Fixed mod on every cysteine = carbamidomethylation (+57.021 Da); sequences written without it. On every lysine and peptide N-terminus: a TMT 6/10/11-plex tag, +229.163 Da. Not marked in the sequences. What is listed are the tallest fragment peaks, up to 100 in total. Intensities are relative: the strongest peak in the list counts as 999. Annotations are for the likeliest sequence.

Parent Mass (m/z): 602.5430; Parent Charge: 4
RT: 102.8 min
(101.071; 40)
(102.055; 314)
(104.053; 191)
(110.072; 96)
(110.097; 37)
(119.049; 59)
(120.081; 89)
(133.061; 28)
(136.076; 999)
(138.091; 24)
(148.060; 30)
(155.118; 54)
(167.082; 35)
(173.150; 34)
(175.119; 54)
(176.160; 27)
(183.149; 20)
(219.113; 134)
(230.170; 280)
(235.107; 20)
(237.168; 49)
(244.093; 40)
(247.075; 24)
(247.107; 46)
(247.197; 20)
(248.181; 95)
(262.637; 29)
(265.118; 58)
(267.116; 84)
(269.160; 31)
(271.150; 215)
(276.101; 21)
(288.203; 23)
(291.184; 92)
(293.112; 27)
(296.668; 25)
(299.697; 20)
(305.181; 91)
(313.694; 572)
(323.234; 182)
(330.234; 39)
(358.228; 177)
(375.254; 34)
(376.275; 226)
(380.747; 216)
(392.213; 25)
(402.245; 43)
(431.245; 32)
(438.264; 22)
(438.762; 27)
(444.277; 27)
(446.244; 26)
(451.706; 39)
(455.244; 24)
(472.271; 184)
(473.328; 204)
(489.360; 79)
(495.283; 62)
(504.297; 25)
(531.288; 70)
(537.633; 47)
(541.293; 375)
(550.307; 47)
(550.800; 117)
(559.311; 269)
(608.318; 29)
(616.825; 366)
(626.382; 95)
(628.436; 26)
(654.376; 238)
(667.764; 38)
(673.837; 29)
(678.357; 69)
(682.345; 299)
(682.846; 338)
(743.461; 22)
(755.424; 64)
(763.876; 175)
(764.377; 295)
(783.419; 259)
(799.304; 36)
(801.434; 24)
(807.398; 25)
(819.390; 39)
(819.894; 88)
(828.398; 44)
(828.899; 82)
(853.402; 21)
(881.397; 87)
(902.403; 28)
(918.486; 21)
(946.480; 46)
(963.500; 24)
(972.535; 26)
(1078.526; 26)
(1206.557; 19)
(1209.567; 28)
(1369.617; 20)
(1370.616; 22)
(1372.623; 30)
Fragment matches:
* 376.275 = y1
* 489.360 = y2
* 323.234 = y3++
* 380.747 = y4++
* 438.264 = y5++
* 495.283 = y6++
* 559.311 = y7++
* 616.825 = y8++
* 682.345 = y9++
* 763.876 = y10++
* 828.398 = y11++
* 358.228 = b1
* 472.271 = b2
* 881.397 = b5
* 628.436 = y3-NH3
* 743.461 = y4-NH3
* 972.535 = y6-NH3
* 550.307 = y7-H2O++
* 550.800 = y7-NH3++
* 673.837 = y9-NH3++
* 819.390 = y11-H2O++
* 455.244 = b2-NH3
* 541.293 = b3-H3PO4
* 654.376 = b4-H3PO4
* 783.419 = b5-H3PO4
* 946.480 = b6-H3PO4
* 330.234 = a1
* 444.277 = a2
* 853.402 = a5
* 244.093 = internal DQ
* 247.075 = internal MD
* 265.118 = internal EY-CO
* 293.112 = internal EY
* 101.071 = imm(Q)
* 102.055 = imm(E)
* 104.053 = imm(M)
* 136.076 = imm(Y)
* 230.170 = cleaved tag
* 682.846 = y9++ iso1
* 764.377 = y10++ iso1
* 828.899 = y11++ iso1
Candidate peptides:
* QNS(+79.97)LEYMDQNDDRLK (confidence 99%)
Elemental formula: C92[13C]8H162N25[15N]2O37PS
Calculated monoisotopic mass: 2406.1292 Da
Mass error: +5.7 ppm
Taxon: Mus musculus

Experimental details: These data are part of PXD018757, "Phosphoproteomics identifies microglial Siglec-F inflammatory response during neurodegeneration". The specimen is from Mus musculus. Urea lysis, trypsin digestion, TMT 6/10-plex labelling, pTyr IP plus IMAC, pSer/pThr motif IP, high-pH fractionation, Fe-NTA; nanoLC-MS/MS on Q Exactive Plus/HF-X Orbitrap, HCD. The sample: method: TMT labelled, phosphopeptide enrichment, LC-MS/MS. The peptides result from digestion with trypsin. Fragmentation = HCD.